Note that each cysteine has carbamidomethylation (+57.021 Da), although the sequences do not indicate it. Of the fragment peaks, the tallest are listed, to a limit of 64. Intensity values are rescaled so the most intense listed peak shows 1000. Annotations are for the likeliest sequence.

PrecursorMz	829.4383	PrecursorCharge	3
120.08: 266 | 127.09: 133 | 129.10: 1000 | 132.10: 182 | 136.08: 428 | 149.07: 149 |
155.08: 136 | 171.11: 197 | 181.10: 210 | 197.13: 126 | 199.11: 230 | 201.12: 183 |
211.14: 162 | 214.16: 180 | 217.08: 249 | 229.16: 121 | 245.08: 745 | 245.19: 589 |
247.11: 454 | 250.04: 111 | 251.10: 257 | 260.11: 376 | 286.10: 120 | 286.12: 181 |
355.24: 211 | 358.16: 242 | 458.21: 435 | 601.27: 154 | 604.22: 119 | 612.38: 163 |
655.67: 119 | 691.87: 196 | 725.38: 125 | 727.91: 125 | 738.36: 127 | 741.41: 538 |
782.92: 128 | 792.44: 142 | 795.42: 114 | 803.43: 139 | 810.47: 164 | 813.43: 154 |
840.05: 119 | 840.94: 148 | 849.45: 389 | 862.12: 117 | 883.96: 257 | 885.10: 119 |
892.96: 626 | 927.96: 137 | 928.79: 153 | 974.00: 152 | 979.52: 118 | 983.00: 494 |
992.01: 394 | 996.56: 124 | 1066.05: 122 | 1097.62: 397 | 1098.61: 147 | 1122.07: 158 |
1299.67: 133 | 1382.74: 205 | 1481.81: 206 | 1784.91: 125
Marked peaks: 127.09 (PG-CO internal) | 132.10 (y1) | 155.08 (PG internal) | 171.11 (PT-CO internal) | 181.10 (PT-H2O internal) | 199.11 (PT internal) | 201.12 (LS internal) | 217.08 (a2) | 245.08 (b2) | 245.19 (y2) | 260.11 (MQ internal) | 286.12 (PGM internal) | 355.24 (y3-H2O) | 358.16 (b3) | 458.21 (PTMQ internal) | 601.27 (PGMVTD internal) | 612.38 (PKVLSS internal) | 691.87 (b13 2+) | 741.41 (b14 2+) | 782.92 (b15-H2O 2+) | 810.47 (b7) | 849.45 (b16 2+) | 883.96 (b17-H2O 2+) | 892.96 (b17 2+) | 983.00 (b19-H2O 2+) | 992.01 (b19 2+) | 1097.62 (b10) | 1382.74 (b13) | 1481.81 (b14) | 1784.91 (b17)
Top hit: DEIKPKVLSSPGMVTDSPTMQLL (prob. 0.99)
Mods: none; Theoretical neutral mass: 2485.2808 Da; Explained intensity: 58%; Neutral mass: 2485.293 Da; Specificity: one end was not made by the enzyme

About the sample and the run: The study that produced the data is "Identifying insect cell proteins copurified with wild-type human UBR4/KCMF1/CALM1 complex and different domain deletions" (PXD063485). The sample under study is from Trichoplusia ni. Conditions of this sample: strain: High Five cells; material: purified recombinant human UBR4/KCMF1/CALM1 complex with copurified insect proteins; extract: HisTrap affinity and size-exclusion purification. Cleavage enzyme: Asp-N. Instrument = Orbitrap Exploris 480; fragmentation = HCD.